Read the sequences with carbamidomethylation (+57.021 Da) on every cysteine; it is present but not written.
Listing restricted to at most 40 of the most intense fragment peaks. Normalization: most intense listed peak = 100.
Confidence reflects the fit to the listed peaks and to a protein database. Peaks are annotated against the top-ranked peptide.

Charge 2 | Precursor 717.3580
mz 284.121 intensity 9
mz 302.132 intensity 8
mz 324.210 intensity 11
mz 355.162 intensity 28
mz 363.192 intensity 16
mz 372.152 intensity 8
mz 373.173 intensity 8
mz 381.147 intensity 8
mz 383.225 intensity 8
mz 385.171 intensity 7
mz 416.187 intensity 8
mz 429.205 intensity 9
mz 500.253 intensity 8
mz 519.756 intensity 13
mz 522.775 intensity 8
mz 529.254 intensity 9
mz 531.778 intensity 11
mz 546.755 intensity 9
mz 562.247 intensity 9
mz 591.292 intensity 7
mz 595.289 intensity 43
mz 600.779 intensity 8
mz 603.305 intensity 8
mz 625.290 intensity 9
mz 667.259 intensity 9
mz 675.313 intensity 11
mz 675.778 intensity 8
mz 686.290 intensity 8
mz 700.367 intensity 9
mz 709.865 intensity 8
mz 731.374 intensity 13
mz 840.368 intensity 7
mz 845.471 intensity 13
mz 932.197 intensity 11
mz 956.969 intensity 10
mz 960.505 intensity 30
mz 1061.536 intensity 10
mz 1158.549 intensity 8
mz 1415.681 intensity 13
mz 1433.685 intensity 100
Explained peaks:
960.51,y9
355.16,b4-H2O
363.19,y3
845.47,y8
1061.54,y10
284.12,b3-H2O
372.15,internal DAQG
302.13,b3
373.17,b4
1158.55,b12
ID: AETATDAQGLLSQ[+0.9840]K, moderate, 80%; or AETATDAQ[+0.9840]GLLSQK, very low, 5%
The doubt is over which residue is modified.
Species: Flavobacterium johnsoniae
Measured neutral mass: 1432.701 Da

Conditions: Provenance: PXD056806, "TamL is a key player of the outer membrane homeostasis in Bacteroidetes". Species of origin: Flavobacterium johnsoniae. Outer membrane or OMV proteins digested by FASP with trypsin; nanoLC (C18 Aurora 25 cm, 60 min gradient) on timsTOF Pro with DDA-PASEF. Experimental condition: medium: CYE medium. The protease here was trypsin. The mass spectrometer was timsTOF Pro.